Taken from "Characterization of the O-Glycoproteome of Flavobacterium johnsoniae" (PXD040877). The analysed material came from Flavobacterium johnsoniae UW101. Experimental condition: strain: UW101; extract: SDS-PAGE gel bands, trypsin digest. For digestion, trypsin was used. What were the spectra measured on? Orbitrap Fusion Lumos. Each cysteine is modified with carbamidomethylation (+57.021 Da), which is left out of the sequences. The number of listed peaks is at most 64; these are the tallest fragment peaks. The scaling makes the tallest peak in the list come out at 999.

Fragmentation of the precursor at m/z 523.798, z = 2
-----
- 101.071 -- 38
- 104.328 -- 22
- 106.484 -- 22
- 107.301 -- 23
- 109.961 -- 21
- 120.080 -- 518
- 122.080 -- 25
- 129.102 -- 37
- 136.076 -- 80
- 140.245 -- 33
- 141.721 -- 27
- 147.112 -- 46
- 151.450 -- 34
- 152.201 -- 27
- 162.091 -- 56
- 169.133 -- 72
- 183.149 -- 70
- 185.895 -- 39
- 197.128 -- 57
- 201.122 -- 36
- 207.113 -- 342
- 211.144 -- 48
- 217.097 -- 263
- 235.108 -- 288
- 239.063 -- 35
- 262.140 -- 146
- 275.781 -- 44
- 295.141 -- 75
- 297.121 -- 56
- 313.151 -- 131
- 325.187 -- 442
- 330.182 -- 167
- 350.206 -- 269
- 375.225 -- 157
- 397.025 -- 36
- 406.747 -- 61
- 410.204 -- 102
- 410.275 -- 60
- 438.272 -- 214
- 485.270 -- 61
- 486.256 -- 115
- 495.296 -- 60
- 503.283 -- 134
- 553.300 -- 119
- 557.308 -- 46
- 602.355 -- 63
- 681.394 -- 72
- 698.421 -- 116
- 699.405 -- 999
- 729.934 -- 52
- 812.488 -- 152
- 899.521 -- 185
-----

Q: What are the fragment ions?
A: 129.10 y1-H2O | 136.08 imm Y | 147.11 y1 | 183.15 int LP-CO | 207.11 a2 | 211.14 int LP | 217.10 b2-H2O | 235.11 b2 | 262.14 y2 | 325.19 int LPN | 330.18 b3-H2O | 350.21 y6^2+ | 375.23 y3 | 406.75 y7^2+ | 438.27 int LPNL | 553.30 int PNLID | 602.36 y5 | 681.39 y6-H2O | 699.41 y6 | 812.49 y7

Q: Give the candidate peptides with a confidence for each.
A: YALPNLIDK (confidence 0.99)

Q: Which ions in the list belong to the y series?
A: y1, y2, y3, y5, y6 and y7.

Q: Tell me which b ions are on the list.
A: b2.

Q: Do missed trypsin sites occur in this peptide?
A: Missed cleavages: none.

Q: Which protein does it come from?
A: Peptidase U49-like protein (Fjoh_3032, A5FFH2), residues 96 to 104.